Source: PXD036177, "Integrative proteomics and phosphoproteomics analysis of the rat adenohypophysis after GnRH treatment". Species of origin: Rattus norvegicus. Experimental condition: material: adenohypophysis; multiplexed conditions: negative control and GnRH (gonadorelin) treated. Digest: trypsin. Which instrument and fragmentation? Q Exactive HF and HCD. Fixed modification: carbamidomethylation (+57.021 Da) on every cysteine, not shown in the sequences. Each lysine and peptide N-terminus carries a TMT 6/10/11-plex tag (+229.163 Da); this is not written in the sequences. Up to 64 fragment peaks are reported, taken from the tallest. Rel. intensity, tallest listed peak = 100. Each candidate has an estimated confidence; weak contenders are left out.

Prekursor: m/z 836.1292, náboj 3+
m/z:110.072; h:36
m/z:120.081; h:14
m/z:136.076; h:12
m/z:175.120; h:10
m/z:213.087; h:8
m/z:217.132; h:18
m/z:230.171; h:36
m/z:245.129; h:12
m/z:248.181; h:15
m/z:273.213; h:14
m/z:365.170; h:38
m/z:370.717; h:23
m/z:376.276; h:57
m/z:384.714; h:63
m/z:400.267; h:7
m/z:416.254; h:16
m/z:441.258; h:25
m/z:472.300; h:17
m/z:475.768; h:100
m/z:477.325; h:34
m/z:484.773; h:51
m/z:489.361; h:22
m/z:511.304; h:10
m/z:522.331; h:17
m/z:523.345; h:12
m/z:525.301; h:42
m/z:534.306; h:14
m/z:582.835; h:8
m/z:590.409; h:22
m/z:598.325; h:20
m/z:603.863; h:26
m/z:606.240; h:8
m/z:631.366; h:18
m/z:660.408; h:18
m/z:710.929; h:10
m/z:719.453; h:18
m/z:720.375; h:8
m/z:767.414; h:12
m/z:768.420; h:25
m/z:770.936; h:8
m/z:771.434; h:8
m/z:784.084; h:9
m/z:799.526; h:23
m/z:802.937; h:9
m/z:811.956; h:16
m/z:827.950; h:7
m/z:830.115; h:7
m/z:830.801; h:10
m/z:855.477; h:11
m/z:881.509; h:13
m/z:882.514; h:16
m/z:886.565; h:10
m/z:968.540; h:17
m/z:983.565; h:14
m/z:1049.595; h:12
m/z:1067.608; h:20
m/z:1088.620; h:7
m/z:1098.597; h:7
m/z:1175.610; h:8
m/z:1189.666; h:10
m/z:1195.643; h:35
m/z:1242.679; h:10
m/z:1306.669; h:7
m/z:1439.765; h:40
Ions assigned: y1 +K at 376.276; y2 +T at 477.325; y3 +I at 590.409; y4 +E at 719.453; y5 +Y at 882.514; y6 +T at 983.565; y7 +D at 1098.597; y8 +P at 1195.643; y8++ at 598.325; y10 +PF at 1439.765; b5 at 631.366; b6 +H at 768.420; b6++ at 384.714; b7 +I at 881.509; b7++ at 441.258; b8 +S at 968.540; b8++ at 484.773; b9 +V at 1067.608; b9++ at 534.306; b10++ +P at 582.835; b8-H2O++ at 475.768; b9-H2O at 1049.595; b9-H2O++ at 525.301; precursor-H2O+++ at 830.115; internal PD at 213.087; internal PF-CO at 217.132; internal PF at 245.129; internal PDTYE at 606.240; immonium H at 110.072; immonium F at 120.081; immonium Y at 136.076; cleaved tag at 230.171
Top candidate: VTGSGHISVPFPDTYEITK (very strong, 99%)
Modifications: only the fixed ones | Chemical formula: C109[13C]8H182N24[15N]2O34 | Mass error: +5.5 ppm | Share of listed intensity explained: 66% | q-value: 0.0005 | Protein match: Signal peptidase complex subunit 3 (Spcs3, D3ZF12) | Position in protein: 163-181 | Precursor neutral mass: 2505.366 Da